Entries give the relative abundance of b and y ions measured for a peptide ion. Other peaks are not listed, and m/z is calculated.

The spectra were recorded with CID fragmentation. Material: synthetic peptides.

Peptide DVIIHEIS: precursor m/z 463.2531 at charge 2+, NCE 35
820.456 = 1.000 [b7+]
711.404 = 0.824 [y6+]
707.372 = 0.108 [b6+]
598.320 = 0.338 [y5+]
578.330 = 0.108 [b5+]
485.235 = 0.108 [y4+]
441.271 = 0.162 [b4+]
410.732 = 0.662 [b7++]
405.740 = 0.041 [y7++]
356.205 = 0.189 [y6++]
354.190 = 0.027 [b6++]
348.177 = 0.027 [y3+]
328.187 = 0.203 [b3+]
243.121 = 0.014 [y4++]
219.134 = 0.014 [y2+]
215.103 = 0.406 [b2+]

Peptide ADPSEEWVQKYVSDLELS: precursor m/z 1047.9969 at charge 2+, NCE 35
1747.817 = 0.080 [b15+]
1634.733 = 0.060 [b14+]
1519.706 = 0.080 [b13+]
1466.753 = 0.040 [y12+]
1432.674 = 0.460 [b12+]
1333.606 = 0.120 [b11+]
1280.673 = 0.040 [y11+]
1181.605 = 0.060 [y10+]
1170.543 = 0.080 [b10+]
1012.478 = 0.030 [y17++]
995.476 = 1.000 [b17++]
954.965 = 0.210 [y16++]
938.934 = 0.820 [b16++]
925.451 = 0.080 [y8+]
914.389 = 0.190 [b8+]
906.439 = 0.010 [y15++]
874.412 = 0.240 [b15++]
817.870 = 0.090 [b14++]
815.321 = 0.090 [b7+]
762.388 = 0.020 [y7+]
760.357 = 0.010 [b13++]
716.841 = 0.030 [b12++]
663.320 = 0.060 [y6+]
629.241 = 0.060 [b6+]
576.288 = 0.010 [y5+]

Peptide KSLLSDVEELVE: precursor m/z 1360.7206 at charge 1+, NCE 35
1213.667 = 1.000 [b11+]
1114.599 = 0.600 [b10+]
1001.515 = 0.250 [b9+]
872.472 = 0.150 [b8+]
743.430 = 0.150 [b7+]
644.361 = 0.200 [b6+]

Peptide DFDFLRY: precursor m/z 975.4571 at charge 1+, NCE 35
860.430 = 1.000 [y6+]
794.383 = 0.160 [b6+]
713.362 = 0.050 [y5+]
638.282 = 0.030 [b5+]
598.335 = 0.830 [y4+]
525.198 = 0.040 [b4+]
451.266 = 0.020 [y3+]
378.130 = 0.080 [b3+]
338.182 = 0.020 [y2+]

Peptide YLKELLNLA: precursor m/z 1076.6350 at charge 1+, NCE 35
987.587 = 1.000 [b8+]
874.503 = 0.170 [b7+]
800.488 = 0.090 [y7+]
760.460 = 0.320 [b6+]
672.393 = 0.020 [y6+]
647.376 = 0.100 [b5+]
534.292 = 0.060 [b4+]
405.250 = 0.010 [b3+]

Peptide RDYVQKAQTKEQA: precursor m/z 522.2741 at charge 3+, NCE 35
903.489 = 0.090 [y8+]
861.458 = 0.020 [b7+]
790.421 = 0.360 [b6+]
775.394 = 0.620 [y7+]
738.384 = 0.150 [b12++]
704.857 = 0.210 [y12++]
704.357 = 0.370 [y6+]
674.354 = 0.400 [b11++]
662.326 = 1.000 [b5+]
647.344 = 0.240 [y11++]
609.833 = 0.220 [b10++]
576.299 = 0.380 [y5+]
565.812 = 0.010 [y10++]
545.786 = 0.230 [b9++]
534.267 = 0.530 [b4+]
516.278 = 0.680 [y9++]
495.262 = 0.320 [b8++]
475.251 = 0.210 [y4+]
452.248 = 0.260 [y8++]
435.199 = 0.210 [b3+]
431.233 = 0.730 [b7++]
395.714 = 0.030 [b6++]
388.201 = 0.030 [y7++]
347.156 = 0.030 [y3+]
331.666 = 0.060 [b5++]
272.135 = 0.080 [b2+]
267.637 = 0.030 [b4++]
218.114 = 0.010 [y2+]

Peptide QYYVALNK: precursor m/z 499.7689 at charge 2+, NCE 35
738.382 = 0.010 [b6+]
707.409 = 0.230 [y6+]
544.345 = 0.200 [y5+]
455.193 = 0.030 [b3+]
445.277 = 1.000 [y4+]
374.240 = 0.200 [y3+]
354.208 = 0.070 [y6++]
292.129 = 0.060 [b2+]
261.156 = 0.120 [y2+]

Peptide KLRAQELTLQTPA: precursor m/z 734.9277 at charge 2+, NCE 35
1340.753 = 0.020 [y12+]
1282.748 = 0.250 [b11+]
1227.669 = 0.010 [y11+]
1181.700 = 0.220 [b10+]
1053.641 = 0.210 [b9+]
940.557 = 0.120 [b8+]
839.510 = 0.130 [b7+]
726.426 = 0.250 [b6+]
690.404 = 0.410 [b12++]
670.880 = 0.240 [y12++]
641.878 = 1.000 [b11++]
630.346 = 0.020 [y6+]
597.383 = 0.050 [b5+]
591.354 = 0.230 [b10++]
529.298 = 0.010 [y5+]
527.324 = 0.050 [b9++]
470.782 = 0.030 [b8++]
469.325 = 0.020 [b4+]
416.214 = 0.020 [y4+]
398.287 = 0.040 [b3+]
288.155 = 0.070 [y3+]
242.186 = 0.010 [b2+]

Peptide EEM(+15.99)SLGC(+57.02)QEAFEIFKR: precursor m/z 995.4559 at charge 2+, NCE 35
1584.784 = 0.115 [y13+]
1540.629 = 0.077 [b13+]
1497.752 = 0.154 [y12+]
1427.545 = 0.077 [b12+]
1384.668 = 1.000 [y11+]
1327.646 = 0.192 [y10+]
1298.503 = 0.077 [b11+]
1167.616 = 0.192 [y9+]
1151.434 = 0.077 [b10+]
1080.397 = 0.038 [b9+]
1039.557 = 0.192 [y8+]
951.355 = 0.192 [b8+]
930.935 = 0.385 [y15++]
910.515 = 0.539 [y7+]
866.413 = 0.423 [y14++]
839.477 = 0.308 [y6+]
792.896 = 0.231 [y13++]
749.380 = 0.115 [y12++]
692.409 = 0.346 [y5+]
563.366 = 0.269 [y4+]
450.282 = 0.231 [y3+]